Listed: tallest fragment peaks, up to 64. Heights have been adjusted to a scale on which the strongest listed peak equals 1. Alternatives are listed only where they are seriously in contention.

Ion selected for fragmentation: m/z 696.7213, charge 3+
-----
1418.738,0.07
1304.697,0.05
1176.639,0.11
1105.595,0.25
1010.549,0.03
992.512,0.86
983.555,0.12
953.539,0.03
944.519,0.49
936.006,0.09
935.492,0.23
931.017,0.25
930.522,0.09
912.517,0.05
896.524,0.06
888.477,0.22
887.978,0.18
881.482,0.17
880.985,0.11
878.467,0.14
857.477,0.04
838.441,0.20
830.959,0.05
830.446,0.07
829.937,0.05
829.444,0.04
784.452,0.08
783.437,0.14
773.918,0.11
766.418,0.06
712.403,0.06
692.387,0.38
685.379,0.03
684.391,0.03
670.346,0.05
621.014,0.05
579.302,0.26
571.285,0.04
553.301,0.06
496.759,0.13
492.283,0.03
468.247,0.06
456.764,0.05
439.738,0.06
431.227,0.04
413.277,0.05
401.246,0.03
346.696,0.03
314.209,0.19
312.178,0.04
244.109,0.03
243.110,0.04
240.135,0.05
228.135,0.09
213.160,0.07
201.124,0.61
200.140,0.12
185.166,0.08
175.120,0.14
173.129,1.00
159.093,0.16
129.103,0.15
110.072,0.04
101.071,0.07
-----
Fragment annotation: Imm-Q (101.071), Imm-H (110.072), Imm-W (159.093), a2 (173.129), y1 (175.120), int. VL-CO (185.166), b2 (201.124), int. VL (213.160), int. LGG (228.135), int. NQ (243.110), int. GW (244.109), y2 (312.178), b3 (314.209), y6 2+ (346.696), b4 (413.277), y7-NH3 2+ (431.227), y7 2+ (439.738), b8 2+ (456.764), y8 2+ (468.247), b9 2+ (492.283), y9 2+ (496.759), y10 2+ (553.301), y5 (579.302), y6 (692.387), y14 2+ (773.918), b7 (784.452), y15-H2O 2+ (829.444), y15 2+ (838.441), y7 (878.467), y16 2+ (887.978), y16 2+ iso1 (888.477), b8 (912.517), y8 (935.492), y17-NH3 2+ (936.006), y17 2+ (944.519), b9 (983.555), y9 (992.512), y10 (1105.595), y11 (1176.639), y12 (1304.697), y13 (1418.738)
Proposed sequence: TVLVEKNQALGGWLN(-nh3)GLHR 0.70

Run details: The sample was taken from Acididesulfobacillus acetoxydans. Enzyme: trypsin. Spectra were acquired by HCD fragmentation; the instrument was Orbitrap Exploris 480.